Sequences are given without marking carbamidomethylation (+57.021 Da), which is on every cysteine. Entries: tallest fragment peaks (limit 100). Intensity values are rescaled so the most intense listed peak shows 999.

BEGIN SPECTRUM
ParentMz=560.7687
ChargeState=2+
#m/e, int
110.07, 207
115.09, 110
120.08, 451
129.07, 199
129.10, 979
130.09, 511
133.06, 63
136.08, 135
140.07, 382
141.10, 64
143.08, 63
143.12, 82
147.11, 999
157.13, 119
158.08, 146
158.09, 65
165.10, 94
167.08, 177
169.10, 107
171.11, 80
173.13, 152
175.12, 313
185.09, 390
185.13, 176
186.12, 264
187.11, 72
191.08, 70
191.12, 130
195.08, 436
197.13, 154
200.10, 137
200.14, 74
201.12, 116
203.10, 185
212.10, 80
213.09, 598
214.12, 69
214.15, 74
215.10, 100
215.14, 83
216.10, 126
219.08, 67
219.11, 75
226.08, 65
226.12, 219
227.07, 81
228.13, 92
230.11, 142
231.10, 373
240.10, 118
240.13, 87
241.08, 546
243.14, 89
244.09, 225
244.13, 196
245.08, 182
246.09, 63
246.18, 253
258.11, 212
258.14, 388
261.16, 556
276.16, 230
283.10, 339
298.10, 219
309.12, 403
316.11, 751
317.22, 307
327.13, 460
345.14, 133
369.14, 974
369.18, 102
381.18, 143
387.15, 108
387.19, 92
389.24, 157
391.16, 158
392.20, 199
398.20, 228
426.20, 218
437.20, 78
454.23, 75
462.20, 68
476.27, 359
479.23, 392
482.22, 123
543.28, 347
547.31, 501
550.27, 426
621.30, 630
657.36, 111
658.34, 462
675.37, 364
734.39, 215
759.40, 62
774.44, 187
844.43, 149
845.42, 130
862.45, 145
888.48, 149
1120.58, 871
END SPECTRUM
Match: EEQLAASMNK
Reliability: 99%
Precursor error: -0.2 ppm; Intensity explained: 33%; Observed mass: 1119.523 Da
Interpreted peaks:
m/z 147.11: y1 +K
m/z 261.16: y2 +N
m/z 392.20: y3 +M
m/z 479.23: y4 +S
m/z 550.27: y5 +A
m/z 621.30: y6 +A
m/z 734.39: y7 +L
m/z 862.45: y8 +Q
m/z 387.15: b3 +EEQ
m/z 129.10: y1-H2O
m/z 130.09: y1-NH3
m/z 244.13: y2-NH3
m/z 844.43: y8-H2O
m/z 845.42: y8-NH3
m/z 241.08: b2-H2O
m/z 369.14: b3-H2O
m/z 482.22: b4-H2O
m/z 231.10: a2
m/z 212.10: int(AAS-H2O)
m/z 230.11: int(AAS)

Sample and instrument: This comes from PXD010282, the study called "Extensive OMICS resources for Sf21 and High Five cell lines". Species in the dataset: Spodoptera frugiperda and Trichoplusia ni. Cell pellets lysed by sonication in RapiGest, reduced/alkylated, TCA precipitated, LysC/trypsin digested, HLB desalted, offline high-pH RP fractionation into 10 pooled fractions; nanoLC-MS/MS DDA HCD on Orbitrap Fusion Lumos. The sample: strain: Sf21; material: cells; extract: tryptic peptides, high pH reversed-phase prefractionated; method: MaxQuant Andromeda peak list, HCD FTMS. The protein sample was treated with trypsin for digestion. Multiply charged fragments may be listed at their singly charged m/z, since the data were charge-deconvoluted.